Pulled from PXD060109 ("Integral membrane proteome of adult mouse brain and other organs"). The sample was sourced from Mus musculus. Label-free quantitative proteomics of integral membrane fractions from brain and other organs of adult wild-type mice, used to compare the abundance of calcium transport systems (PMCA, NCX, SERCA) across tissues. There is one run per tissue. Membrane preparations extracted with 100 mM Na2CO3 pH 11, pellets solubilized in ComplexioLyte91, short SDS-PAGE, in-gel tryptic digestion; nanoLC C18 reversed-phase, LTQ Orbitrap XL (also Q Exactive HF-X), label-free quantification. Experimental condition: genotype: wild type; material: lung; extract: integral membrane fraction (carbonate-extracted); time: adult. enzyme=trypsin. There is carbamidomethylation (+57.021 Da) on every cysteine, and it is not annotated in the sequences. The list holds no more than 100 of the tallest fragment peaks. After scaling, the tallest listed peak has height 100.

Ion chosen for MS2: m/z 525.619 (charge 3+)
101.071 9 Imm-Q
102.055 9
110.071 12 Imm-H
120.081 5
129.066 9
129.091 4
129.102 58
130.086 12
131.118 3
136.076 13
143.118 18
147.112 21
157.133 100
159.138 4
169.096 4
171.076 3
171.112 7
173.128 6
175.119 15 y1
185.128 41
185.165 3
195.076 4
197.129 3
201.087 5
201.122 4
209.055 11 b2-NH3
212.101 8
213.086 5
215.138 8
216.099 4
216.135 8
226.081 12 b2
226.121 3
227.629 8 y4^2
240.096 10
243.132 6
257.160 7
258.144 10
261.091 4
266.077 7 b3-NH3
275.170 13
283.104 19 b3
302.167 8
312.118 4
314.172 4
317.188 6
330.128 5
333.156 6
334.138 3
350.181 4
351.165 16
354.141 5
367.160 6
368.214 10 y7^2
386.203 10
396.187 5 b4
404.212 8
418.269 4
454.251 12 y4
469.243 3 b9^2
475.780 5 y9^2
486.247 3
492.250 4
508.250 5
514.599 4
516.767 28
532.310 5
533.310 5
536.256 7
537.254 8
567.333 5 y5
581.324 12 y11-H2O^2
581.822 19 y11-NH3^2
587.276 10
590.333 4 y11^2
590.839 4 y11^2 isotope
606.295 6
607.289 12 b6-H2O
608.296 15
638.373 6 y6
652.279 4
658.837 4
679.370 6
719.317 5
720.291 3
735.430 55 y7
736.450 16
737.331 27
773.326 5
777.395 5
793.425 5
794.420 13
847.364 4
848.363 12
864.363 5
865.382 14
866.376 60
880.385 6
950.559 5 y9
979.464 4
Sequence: (-17.03)-QNGIQTSKPALHAAR
Est. probability: 0.99
PTMs: cyclisation to pyroglutamate on the N-terminus | Elemental formula: C67H111N23O21 | Calculated mass: 1573.8325 Da | Cleavages seen: 9 of 14 | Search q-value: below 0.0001 | Precursor neutral mass: 1573.835 Da | Residues whose order the peaks leave open: Q1-N2, Q5-T6, S7-K8, H12-A14